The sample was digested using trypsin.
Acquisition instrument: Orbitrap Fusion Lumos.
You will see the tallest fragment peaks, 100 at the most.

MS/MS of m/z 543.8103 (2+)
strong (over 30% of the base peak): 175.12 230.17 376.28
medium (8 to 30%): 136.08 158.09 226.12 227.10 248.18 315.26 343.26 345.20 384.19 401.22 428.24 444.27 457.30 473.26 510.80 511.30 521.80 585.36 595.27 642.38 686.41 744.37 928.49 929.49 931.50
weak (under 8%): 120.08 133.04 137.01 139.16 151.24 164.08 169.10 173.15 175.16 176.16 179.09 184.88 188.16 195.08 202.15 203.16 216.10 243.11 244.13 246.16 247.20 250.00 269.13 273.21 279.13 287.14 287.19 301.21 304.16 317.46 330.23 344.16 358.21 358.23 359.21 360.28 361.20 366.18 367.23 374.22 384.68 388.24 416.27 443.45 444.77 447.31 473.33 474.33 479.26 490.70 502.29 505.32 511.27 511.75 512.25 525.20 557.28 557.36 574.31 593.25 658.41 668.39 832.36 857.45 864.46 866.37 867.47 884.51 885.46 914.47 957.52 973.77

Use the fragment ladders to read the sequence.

The precursor ion (m/z 543.8103, charge 2+) has a neutral mass of 1085.606 Da.

y series, reading in from the C-terminus, initial value water plus a proton (19.018):
y1 175.12: +156.10 = R
y2 304.16: +129.04 = E
y3 401.22: +97.06 = P
y 744.37: +343.15 = an unresolved gap
What remains between the final y ion and the whole peptide (MH+)? 342.24 = L/I with the terminal +229.16

b series, read from the N-terminus, beginning at a proton (1.007):
b1 343.26: +342.25 = L/I with the terminal +229.16
b2 457.30: +114.04 = N
b3 585.36: +128.06 = Q
b4 686.41: +101.05 = T
Step from the final b ion to the whole peptide (MH+ - H2O): 382.19 = an unresolved gap

The sequence assigned to this spectrum is (tmt)-LNQTPER, and its computed mass is 1085.603 Da. Caveat: nothing in these steps tells L from I.

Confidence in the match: very high
Peak labels: 158.09 is y1-NH3 | 175.12 is y1 | 230.17 is intact tag | 287.14 is y2-NH3 | 304.16 is y2 | 315.26 is a1 | 343.26 is b1 | 344.16 is NQT internal | 384.19 is y3-NH3 | 401.22 is y3 | 457.30 is b2 | 557.36 is a3 | 585.36 is b3 | 658.41 is a4 | 668.39 is b4-H2O | 686.41 is b4 | 744.37 is y6